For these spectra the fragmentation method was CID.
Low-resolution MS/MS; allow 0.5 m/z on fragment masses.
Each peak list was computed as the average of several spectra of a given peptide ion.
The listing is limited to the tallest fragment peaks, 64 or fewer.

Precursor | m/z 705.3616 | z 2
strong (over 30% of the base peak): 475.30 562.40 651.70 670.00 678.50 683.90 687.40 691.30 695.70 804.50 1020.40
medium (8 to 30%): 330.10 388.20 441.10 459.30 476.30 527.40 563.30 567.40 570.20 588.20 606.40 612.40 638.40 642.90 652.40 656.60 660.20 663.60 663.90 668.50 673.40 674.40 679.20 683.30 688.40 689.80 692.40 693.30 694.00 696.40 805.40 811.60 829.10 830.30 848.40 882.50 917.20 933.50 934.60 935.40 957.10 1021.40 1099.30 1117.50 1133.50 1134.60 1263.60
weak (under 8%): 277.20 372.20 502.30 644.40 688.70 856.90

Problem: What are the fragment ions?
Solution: 277.20 (b2) | 372.20 (b3-H2O) | 388.20 (y3) | 459.30 (b4-H2O) | 475.30 (y4) | 476.30 (y4 isotope) | 562.40 (y5) | 563.30 (y5 isotope) | 567.40 (y10++) | 588.20 (b5-H2O) | 606.40 (b5) | 673.40 (y6-H2O) | 691.30 (y6) | 692.40 (y6 isotope) | 696.40 (parent-H2O++) | 804.50 (y7) | 805.40 (y7 isotope) | 848.40 (b7) | 933.50 (y8) | 934.60 (y8 isotope) | 935.40 (b8) | 1020.40 (y9) | 1021.40 (y9 isotope) | 1117.50 (b10-H2O) | 1133.50 (y10) | 1134.60 (y10 isotope) | 1263.60 (b11)

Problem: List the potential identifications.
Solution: EFISELESSIQK
Assignment confidence: confident, 99%

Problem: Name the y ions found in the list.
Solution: y3, y4, y5, y6, y7, y8, y9 and y10.

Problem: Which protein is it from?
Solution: Transcription initiation factor TFIID subunit 7 (taf7, O13701), residues 342 to 353.

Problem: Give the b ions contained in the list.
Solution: b2, b5, b7, b8 and b11.

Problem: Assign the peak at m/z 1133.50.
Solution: m/z 1133.50 corresponds to y10, i.e. the last 10 residues (ISELESSIQK), charge 1+.